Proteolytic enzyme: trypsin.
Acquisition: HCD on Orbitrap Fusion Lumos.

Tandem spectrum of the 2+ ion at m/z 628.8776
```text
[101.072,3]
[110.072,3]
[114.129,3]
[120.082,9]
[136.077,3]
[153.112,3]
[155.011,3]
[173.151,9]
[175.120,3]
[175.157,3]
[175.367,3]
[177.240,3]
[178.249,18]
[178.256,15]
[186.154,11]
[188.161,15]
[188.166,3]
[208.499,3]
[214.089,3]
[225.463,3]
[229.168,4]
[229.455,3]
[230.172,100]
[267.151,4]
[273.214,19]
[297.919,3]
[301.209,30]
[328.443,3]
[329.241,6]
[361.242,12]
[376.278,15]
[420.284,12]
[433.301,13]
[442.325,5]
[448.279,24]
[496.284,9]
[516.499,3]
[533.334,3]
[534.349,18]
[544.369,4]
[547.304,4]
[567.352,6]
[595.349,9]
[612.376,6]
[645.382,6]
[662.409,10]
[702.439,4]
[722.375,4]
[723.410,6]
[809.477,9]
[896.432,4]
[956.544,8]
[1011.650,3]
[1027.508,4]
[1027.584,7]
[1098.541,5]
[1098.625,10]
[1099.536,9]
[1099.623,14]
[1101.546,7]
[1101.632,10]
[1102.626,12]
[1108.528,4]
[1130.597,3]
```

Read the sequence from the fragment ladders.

A precursor at m/z 628.8776 with charge 2+ means a neutral mass of 1255.741 Da.

Take water plus a proton (19.018) as the start and read the y series from the C-terminus:
y1 376.278: +357.260 = K(+229.16)
y2 433.301: +57.023 = G
y3 534.349: +101.048 = T
y4 662.409: +128.060 = Q
y5 809.477: +147.068 = F
y6 956.544: +147.067 = F
Taking the last y ion from MH+ leaves 300.20 = A with the terminal +229.16

b fragments, read from the N-terminus, starting with one proton (1.007):
b1 301.209: +300.202 = A with the terminal +229.16
b2 448.279: +147.070 = F
b3 595.349: +147.070 = F
b4 723.410: +128.061 = Q
Going from the last b ion to the whole peptide (MH+ minus water): 515.33 = a gap, not read here

Assigned peptide [TMT6plex]-AFFQTGK[TMT6plex], theoretical mass 1255.733 Da.

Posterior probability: 99%
Fragment matches: 101.072: imm Q | 120.082: imm F | 230.172: tag ion | 273.214: a(1) | 301.209: b(1) | 376.278: y(1) | 420.284: a(2) | 433.301: y(2) | 448.279: b(2) | 534.349: y(3) | 567.352: a(3) | 595.349: b(3) | 645.382: y(4)-NH3 | 662.409: y(4) | 723.410: b(4) | 809.477: y(5) | 956.544: y(6)